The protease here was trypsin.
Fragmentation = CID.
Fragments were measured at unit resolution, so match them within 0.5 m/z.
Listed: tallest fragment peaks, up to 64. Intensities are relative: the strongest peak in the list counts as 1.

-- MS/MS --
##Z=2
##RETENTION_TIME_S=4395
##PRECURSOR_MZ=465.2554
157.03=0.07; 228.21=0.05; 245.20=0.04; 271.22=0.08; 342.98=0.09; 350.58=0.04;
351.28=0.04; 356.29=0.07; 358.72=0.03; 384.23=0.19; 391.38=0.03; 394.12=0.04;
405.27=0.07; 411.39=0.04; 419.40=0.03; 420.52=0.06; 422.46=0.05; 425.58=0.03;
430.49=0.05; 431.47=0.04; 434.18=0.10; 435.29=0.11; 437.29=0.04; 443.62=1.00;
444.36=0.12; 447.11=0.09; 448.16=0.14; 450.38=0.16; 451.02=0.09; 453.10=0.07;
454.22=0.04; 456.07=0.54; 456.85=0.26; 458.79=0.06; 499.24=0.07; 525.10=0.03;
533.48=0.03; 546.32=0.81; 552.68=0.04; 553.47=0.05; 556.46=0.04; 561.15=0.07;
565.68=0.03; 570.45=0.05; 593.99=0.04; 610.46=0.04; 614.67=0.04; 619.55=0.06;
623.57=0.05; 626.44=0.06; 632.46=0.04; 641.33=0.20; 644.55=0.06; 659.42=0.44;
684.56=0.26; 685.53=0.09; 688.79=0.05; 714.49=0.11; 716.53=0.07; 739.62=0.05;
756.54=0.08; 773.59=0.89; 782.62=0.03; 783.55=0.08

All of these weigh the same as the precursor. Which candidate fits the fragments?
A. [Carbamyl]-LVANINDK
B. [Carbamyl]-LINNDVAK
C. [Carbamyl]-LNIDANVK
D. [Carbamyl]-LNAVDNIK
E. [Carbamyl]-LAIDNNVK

C = [Carbamyl]-LNIDANVK.

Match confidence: probable
Peak annotations:
773.59,y7
546.32,y5
456.07,parent-H2O 2+
659.42,y6
684.56,b6
641.33,y6-H2O
384.23,b3
685.53,b6 iso1
756.54,y7-NH3
271.22,b2
783.55,b7
499.24,b4
157.03,b1
356.29,a3
570.45,b5
228.21,y2-H2O